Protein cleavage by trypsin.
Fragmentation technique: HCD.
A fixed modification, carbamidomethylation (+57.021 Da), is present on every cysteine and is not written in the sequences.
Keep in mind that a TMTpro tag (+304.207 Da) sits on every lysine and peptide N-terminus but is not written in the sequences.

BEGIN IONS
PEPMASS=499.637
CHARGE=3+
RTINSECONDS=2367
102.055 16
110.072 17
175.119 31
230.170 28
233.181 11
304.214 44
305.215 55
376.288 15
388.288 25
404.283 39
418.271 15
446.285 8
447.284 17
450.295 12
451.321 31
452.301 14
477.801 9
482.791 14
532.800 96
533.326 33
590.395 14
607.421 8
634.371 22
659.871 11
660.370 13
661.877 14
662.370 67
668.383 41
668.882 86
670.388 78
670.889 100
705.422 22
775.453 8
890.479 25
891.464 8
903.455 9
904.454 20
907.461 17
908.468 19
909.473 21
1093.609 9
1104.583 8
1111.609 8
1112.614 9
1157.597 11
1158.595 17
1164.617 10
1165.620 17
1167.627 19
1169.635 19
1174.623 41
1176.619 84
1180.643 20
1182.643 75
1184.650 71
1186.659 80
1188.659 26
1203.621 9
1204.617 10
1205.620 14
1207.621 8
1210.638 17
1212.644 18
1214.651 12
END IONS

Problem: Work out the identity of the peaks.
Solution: 451.321: y1 +K, 607.421: y2 +R, 304.214: y2^2, 418.271: y4^2 +LD, 482.791: y5^2 +E, 1093.609: y6 +E, 404.283: b1 +V, 533.326: b2 +E, 662.370: b3 +E, 775.453: b4 +L, 890.479: b5 +D, 590.395: y2-NH3, 705.422: y3-NH3, 376.288: a1, 634.371: a3, 102.055: E immonium, 305.215: tag ion

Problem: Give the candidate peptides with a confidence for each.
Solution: VEELDRK
Conf.: 0.99

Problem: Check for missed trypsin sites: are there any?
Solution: Number missed: 1, directly after R6.

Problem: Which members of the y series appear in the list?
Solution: y1, y2, y4, y5 and y6.

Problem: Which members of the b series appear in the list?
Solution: b1, b2, b3, b4 and b5.